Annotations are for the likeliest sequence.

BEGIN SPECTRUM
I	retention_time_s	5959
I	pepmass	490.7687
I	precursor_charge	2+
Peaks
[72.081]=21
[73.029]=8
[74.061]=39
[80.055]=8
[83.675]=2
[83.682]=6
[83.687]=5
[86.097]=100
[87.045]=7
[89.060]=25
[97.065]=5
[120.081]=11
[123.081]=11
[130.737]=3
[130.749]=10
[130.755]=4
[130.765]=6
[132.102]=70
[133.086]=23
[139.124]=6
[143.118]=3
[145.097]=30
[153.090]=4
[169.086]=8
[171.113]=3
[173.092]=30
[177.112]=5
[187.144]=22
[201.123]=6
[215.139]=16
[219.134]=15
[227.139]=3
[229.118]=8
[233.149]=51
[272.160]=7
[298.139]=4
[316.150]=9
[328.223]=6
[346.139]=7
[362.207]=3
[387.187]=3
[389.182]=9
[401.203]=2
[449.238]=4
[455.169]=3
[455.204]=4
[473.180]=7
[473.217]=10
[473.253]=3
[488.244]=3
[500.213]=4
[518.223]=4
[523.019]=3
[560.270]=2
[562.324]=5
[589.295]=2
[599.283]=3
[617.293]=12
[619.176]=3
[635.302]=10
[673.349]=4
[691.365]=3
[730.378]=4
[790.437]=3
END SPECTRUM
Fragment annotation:
72.081	imm(V)
74.061	a1
86.097	imm(L/I)
120.081	imm(F)
132.102	y1
143.118	internal-AV-CO
145.097	a2
171.113	internal-AV
173.092	b2
201.123	internal-VE-CO
215.139	y2-H2O
229.118	internal-VE
233.149	y2
272.160	b3
298.139	internal-VES-H2O
316.150	internal-VES
328.223	y3-H2O
362.207	internal-FLT
387.187	internal-AVES
401.203	b4
449.238	internal-SFLT
562.324	y5-H2O
617.293	b6-H2O
635.302	b6
691.365	y6-H2O
730.378	b7-H2O
790.437	y7-H2O
Putative peptide: TAVESFLTI
Chance of being right: 0.99
Precursor mass error: +0.2 ppm
Explained intensity: 64%
Bond coverage: 6 of 8
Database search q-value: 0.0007
Taxon: Homo sapiens
Residues whose order the peaks leave open: T1-A2, S5-F6

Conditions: In terms of species, the sample is from Homo sapiens. Conditions of this sample: material: leukemic blasts; clinical group: acute myeloid leukemia; extract: MHC class I peptides. There was no protease digestion in this experiment. Mass spectrometer used: Q Exactive HF.